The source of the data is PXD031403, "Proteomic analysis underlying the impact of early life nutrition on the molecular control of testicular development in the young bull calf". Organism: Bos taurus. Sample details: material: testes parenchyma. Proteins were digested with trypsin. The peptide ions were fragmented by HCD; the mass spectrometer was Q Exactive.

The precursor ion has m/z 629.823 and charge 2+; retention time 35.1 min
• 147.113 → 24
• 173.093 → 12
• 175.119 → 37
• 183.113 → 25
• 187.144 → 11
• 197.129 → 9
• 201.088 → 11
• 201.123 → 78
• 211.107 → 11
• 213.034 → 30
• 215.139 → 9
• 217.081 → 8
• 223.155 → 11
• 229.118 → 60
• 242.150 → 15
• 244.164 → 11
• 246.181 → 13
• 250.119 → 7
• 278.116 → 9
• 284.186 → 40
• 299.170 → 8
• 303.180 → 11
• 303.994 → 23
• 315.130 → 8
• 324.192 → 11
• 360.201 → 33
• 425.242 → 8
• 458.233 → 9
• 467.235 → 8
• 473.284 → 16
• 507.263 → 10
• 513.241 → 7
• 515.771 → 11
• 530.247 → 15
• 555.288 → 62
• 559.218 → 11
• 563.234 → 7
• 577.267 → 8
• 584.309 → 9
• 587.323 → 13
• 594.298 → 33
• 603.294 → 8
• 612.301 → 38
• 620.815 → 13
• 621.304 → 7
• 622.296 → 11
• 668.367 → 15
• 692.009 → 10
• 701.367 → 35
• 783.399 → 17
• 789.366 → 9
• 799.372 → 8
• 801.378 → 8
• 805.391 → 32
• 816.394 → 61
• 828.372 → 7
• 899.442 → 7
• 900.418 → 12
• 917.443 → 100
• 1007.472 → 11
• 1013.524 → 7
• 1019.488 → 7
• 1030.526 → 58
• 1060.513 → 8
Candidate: EVLTDNNLGQR
Estimated probability: 99%
Not ruled out: none
PTMs: none | Elemental formula: C51H87N17O20 | Calculated monoisotopic mass: 1257.6313 Da | Intensity explained: 51% | Backbone bonds with an ion: 9 of 10 | Order not shown by the fragments: E1-V2
Peak annotations:
  175.119 y(1)
  187.144 int LT-CO
  197.129 int LT-H2O
  201.123 a(2)
  211.107 b(2)-H2O
  215.139 int LT
  217.081 int TD
  229.118 b(2)
  299.170 int LGQ
  303.180 y(2)
  324.192 b(3)-H2O
  360.201 y(3)
  425.242 b(4)-H2O
  473.284 y(4)
  515.771 y(9) 2+
  587.323 y(5)
  620.815 precursor-H2O 2+
  621.304 precursor-NH3 2+
  701.367 y(6)
  799.372 y(7)-NH3
  816.394 y(7)
  899.442 b(8)
  900.418 y(8)-NH3
  917.443 y(8)
  1030.526 y(9)
Likely co-fragmented peptide: AENYDIPPADR/2 at m/z 630.80, with b(2) 201.088, b(3) 315.130, y(4) 458.233, y(5) 555.288, y(7) 783.399